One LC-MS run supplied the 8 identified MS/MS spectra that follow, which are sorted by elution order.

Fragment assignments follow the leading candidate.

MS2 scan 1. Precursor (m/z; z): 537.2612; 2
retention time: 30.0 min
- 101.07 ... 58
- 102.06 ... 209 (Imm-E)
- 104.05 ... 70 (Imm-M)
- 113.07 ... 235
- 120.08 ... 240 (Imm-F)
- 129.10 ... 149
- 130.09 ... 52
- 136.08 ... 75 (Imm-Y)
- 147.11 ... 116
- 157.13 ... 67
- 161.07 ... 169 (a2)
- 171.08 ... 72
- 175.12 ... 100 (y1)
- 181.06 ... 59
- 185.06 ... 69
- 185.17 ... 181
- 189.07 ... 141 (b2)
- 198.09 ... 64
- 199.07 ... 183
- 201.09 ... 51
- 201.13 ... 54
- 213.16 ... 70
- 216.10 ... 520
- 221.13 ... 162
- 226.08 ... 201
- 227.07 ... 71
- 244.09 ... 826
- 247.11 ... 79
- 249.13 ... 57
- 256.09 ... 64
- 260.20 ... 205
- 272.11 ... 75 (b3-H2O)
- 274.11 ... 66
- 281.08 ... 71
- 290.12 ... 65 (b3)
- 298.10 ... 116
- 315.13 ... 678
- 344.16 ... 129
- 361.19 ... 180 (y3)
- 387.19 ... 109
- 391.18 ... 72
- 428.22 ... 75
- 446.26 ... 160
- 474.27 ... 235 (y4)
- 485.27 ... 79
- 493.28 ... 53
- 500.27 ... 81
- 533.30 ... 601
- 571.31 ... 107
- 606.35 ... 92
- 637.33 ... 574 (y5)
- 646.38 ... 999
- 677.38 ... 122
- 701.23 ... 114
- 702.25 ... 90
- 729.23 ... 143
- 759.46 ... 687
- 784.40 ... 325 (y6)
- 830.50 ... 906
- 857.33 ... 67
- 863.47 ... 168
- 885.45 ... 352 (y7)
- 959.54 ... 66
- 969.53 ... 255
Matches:
1. GMTFYLGER, almost certain
Calculated mass: 1072.5012 Da
Neutral mass: 1072.508 Da

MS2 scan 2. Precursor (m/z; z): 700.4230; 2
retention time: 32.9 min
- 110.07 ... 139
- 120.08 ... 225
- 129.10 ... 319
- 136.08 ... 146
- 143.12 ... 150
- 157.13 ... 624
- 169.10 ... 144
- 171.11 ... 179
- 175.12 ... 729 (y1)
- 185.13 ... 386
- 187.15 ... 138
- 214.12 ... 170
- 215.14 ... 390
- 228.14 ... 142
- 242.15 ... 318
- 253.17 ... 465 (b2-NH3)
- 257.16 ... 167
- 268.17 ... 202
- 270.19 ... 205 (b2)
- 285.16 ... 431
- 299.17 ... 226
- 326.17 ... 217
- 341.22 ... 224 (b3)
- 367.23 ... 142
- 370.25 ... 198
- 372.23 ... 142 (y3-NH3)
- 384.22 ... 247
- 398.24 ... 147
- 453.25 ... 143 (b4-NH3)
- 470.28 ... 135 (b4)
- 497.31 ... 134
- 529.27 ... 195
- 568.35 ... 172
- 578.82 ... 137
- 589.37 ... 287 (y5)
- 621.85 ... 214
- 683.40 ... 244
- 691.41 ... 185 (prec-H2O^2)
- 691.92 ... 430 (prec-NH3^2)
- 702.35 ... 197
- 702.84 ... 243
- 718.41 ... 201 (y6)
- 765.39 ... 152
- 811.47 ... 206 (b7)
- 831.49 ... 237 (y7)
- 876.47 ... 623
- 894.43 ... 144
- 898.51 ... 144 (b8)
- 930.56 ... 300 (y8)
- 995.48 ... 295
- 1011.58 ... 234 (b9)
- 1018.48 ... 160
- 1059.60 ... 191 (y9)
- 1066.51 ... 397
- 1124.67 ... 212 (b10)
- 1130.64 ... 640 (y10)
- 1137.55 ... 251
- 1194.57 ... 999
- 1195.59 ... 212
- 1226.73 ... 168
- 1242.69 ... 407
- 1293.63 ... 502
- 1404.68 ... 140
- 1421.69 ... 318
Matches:
1. LRAEVIESLLTR, almost certain
Calculated mass: 1398.8195 Da
Neutral mass: 1398.831 Da
Likely interfering peptide: LAGGVAVIQVGAATETEMKEK [z=3] - b2 185.13, b3 242.15, b4 299.17, b5 398.24, b7 568.35, y6 765.39, y7 894.43, y8 995.48, y9 1066.51, y10 1137.55, y11 1194.57

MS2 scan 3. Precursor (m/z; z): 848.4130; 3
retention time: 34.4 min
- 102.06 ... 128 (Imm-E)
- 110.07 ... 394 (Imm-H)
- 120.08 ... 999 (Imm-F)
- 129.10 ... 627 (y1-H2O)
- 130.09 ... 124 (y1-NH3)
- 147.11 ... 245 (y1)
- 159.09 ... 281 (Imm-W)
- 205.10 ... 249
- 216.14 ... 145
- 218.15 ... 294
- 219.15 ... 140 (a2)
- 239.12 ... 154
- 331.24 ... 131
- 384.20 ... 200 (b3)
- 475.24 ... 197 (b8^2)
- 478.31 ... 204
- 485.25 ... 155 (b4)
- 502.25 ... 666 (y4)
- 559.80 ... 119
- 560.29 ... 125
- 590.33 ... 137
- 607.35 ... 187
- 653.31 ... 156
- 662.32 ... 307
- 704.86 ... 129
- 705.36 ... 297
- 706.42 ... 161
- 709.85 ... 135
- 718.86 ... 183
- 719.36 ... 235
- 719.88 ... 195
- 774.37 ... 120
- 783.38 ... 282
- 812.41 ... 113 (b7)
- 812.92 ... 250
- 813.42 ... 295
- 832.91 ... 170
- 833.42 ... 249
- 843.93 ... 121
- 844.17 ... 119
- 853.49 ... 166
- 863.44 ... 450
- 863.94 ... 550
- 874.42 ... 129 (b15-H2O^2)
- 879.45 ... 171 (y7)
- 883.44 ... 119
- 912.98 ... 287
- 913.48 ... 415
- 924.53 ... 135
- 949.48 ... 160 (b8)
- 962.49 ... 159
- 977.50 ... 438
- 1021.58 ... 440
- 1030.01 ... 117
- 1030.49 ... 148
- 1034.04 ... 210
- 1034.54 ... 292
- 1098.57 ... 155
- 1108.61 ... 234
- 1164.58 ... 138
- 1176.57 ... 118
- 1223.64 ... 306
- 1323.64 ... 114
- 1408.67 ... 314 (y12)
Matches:
1. FVHTPMVHWPDSMVTYIPEEK, highly likely
Calculated mass: 2542.2025 Da
Neutral mass: 2542.217 Da

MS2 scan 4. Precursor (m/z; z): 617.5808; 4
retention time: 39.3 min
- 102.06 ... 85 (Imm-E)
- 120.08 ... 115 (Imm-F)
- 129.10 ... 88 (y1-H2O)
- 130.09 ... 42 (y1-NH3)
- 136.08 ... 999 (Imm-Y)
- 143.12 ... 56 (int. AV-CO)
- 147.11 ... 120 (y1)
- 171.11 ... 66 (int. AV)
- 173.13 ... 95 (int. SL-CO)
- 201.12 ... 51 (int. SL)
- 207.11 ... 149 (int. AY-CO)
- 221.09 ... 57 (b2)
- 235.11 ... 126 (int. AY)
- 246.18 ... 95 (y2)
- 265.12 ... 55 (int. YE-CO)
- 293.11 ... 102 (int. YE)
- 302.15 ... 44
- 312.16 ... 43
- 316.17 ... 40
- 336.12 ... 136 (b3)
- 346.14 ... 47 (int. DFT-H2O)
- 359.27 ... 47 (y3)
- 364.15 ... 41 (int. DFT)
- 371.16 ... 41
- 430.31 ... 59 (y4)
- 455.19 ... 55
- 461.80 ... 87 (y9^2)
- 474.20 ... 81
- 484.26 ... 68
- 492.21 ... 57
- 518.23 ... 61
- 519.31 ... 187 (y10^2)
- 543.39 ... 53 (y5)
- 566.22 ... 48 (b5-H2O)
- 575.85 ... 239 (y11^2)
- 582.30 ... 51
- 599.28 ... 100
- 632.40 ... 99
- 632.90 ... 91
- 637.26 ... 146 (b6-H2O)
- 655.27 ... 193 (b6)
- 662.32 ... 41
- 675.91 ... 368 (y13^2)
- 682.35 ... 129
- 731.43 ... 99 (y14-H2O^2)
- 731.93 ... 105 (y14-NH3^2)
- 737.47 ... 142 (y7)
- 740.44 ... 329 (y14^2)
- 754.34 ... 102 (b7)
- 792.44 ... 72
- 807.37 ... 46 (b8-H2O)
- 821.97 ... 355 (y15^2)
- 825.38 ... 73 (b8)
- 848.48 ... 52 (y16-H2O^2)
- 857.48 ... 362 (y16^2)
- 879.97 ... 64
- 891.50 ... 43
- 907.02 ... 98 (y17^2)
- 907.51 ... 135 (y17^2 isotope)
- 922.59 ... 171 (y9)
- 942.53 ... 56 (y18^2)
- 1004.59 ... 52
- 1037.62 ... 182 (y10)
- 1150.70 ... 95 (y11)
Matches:
1. YGDFTAVAYESLLDGKGHLALVK, almost certain
Calculated mass: 2466.2795 Da
Neutral mass: 2466.294 Da

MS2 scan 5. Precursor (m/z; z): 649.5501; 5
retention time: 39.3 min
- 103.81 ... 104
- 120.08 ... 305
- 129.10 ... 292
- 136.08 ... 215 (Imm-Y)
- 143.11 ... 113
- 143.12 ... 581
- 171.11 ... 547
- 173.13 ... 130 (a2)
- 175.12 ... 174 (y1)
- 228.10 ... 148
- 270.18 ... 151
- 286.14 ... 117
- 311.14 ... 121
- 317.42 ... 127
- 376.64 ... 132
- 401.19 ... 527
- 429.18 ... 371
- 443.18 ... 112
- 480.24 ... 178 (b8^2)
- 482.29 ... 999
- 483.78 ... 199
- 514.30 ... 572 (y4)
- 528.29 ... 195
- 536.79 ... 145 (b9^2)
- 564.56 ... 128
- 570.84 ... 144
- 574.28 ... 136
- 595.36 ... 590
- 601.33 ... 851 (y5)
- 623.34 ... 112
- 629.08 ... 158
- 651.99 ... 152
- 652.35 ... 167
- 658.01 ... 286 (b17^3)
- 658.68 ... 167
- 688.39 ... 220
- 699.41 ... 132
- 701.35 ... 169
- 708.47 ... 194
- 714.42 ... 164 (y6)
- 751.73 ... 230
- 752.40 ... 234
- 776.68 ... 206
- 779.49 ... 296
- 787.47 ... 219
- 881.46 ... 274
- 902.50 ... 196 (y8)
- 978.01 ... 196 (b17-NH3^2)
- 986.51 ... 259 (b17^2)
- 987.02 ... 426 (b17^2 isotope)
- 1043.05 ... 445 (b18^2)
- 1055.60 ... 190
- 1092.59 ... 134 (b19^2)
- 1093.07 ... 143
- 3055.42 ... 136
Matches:
1. SLKHMYAQIIDDERGITLVSASTLSPELR, highly likely
Calculated mass: 3242.6969 Da
Neutral mass: 3242.714 Da

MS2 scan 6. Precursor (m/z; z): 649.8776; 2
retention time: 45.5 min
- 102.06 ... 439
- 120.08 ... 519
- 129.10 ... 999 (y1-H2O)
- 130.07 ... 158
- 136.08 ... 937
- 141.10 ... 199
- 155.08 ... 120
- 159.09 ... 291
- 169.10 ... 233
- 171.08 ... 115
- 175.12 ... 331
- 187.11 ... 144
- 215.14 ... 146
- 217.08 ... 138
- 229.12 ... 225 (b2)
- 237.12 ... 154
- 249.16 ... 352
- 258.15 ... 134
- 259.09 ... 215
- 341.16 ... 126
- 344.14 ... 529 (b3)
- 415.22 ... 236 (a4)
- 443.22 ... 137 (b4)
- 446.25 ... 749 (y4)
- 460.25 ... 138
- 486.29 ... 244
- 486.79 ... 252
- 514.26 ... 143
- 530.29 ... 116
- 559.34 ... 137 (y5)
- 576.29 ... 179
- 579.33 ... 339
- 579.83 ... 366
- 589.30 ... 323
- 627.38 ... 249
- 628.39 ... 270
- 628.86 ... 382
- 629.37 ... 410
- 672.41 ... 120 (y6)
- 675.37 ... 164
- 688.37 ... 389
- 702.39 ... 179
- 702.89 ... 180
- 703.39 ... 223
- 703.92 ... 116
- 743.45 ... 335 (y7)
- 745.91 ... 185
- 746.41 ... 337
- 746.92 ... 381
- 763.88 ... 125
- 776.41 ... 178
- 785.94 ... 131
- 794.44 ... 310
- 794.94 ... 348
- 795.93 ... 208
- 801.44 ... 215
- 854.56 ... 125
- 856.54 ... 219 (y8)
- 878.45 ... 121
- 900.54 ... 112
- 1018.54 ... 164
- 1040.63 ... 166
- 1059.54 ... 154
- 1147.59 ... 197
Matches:
1. LDDVLALLPAMK, highly likely
Calculated mass: 1297.7316 Da
Neutral mass: 1297.741 Da

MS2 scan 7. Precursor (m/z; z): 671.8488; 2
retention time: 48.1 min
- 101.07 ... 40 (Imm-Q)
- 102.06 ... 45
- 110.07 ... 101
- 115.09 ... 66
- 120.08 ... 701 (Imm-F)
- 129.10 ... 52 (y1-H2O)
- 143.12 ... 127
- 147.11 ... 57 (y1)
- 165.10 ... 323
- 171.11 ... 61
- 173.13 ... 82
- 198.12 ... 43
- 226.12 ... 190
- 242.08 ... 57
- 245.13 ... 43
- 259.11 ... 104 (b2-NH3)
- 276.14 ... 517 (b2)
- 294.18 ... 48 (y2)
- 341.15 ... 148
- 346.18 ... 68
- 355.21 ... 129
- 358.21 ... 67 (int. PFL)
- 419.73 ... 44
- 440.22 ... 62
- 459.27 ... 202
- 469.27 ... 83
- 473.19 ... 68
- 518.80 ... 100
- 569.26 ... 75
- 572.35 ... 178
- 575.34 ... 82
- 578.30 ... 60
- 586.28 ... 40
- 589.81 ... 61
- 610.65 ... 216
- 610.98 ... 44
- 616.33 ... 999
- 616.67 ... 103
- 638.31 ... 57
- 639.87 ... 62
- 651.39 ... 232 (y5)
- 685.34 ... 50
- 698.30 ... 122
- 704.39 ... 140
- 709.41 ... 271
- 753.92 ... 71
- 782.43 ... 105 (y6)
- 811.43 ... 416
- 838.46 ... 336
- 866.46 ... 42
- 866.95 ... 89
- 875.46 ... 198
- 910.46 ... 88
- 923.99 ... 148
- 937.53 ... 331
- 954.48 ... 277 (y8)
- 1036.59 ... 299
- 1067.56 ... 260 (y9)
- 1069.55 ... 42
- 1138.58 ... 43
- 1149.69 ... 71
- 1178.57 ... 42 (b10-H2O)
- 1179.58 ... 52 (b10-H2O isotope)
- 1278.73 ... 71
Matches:
1. FQIGDMPFLFK, almost certain
Calculated mass: 1341.6791 Da
Neutral mass: 1341.683 Da

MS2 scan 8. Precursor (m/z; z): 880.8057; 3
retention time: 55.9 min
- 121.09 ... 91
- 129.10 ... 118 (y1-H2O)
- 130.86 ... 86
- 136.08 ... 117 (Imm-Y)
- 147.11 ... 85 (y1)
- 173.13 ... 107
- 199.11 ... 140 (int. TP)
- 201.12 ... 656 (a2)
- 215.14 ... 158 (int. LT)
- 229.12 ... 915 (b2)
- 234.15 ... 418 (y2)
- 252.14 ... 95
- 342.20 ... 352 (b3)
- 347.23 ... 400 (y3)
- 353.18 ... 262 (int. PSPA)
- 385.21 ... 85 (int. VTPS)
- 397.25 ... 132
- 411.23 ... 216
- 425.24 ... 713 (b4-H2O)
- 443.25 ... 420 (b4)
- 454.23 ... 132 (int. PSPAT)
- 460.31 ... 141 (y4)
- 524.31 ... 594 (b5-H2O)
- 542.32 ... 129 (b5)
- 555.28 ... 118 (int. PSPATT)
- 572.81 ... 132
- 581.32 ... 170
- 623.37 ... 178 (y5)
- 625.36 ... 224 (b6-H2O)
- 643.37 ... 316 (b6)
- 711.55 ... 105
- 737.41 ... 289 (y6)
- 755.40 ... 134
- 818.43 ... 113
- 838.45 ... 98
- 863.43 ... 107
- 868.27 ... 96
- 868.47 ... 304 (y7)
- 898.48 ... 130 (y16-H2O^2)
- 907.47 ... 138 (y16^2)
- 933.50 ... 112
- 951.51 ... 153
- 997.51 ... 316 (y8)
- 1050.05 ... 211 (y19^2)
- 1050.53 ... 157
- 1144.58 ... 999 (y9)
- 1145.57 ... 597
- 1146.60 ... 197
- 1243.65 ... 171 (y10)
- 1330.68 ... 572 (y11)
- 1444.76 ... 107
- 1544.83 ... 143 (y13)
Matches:
1. DLLTVTPSPATTLSVFEMNYLLSK, almost certain
Calculated mass: 2639.3768 Da
Neutral mass: 2639.395 Da

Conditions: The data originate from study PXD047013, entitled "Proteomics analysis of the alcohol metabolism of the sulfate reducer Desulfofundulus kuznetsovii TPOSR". The specimen is from Desulfofundulus sp. TPOSR. Protein cleavage by trypsin. Spectra were acquired by HCD fragmentation; the instrument was Orbitrap Exploris 480.